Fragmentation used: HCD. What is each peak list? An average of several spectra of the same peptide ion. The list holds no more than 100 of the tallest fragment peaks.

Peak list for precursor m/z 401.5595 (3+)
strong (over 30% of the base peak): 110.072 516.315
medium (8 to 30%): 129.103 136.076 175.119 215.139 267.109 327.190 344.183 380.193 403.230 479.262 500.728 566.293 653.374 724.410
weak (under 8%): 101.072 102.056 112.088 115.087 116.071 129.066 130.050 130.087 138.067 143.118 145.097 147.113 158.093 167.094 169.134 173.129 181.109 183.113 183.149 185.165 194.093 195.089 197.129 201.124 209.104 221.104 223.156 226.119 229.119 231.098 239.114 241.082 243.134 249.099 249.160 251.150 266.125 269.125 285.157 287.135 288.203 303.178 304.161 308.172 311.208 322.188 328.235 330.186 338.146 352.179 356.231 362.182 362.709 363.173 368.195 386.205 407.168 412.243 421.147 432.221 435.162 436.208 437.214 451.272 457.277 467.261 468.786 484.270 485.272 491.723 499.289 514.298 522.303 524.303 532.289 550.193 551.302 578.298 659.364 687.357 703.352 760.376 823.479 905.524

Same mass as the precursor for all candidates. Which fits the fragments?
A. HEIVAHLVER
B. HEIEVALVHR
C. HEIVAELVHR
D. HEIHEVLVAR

Result: A, HEIVAHLVER.

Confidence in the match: 0.99
Peak identities:
| m/z | ion |
|---|---|
| 102.056 | immonium E |
| 110.072 | immonium H |
| 112.088 | immonium R-NH3 |
| 158.093 | y1-NH3 |
| 175.119 | y1 |
| 181.109 | AH-CO internal |
| 201.124 | VE-CO internal |
| 209.104 | AH internal |
| 215.139 | EI-CO internal |
| 223.156 | HL-CO internal |
| 229.119 | VE internal |
| 239.114 | a2 |
| 243.134 | EI internal |
| 249.099 | b2-H2O |
| 251.150 | HL internal |
| 267.109 | b2 |
| 287.135 | y2-NH3 |
| 304.161 | y2 |
| 308.172 | VAH internal |
| 322.188 | AHL internal |
| 327.190 | y5²⁺ |
| 344.183 | b6²⁺ |
| 362.182 | b3-H2O |
| 362.709 | y6²⁺ |
| 380.193 | b3 |
| 386.205 | y3-NH3 |
| 403.230 | y3 |
| 412.243 | y7²⁺ |
| 451.272 | a4 |
| 468.786 | y8²⁺ |
| 479.262 | b4 |
| 499.289 | y4-NH3 |
| 516.315 | y4 |
| 524.303 | y9-H2O²⁺ |
| 532.289 | b5-H2O |
| 653.374 | y5 |
| 659.364 | a6 |
| 687.357 | b6 |
| 724.410 | y6 |
| 823.479 | y7 |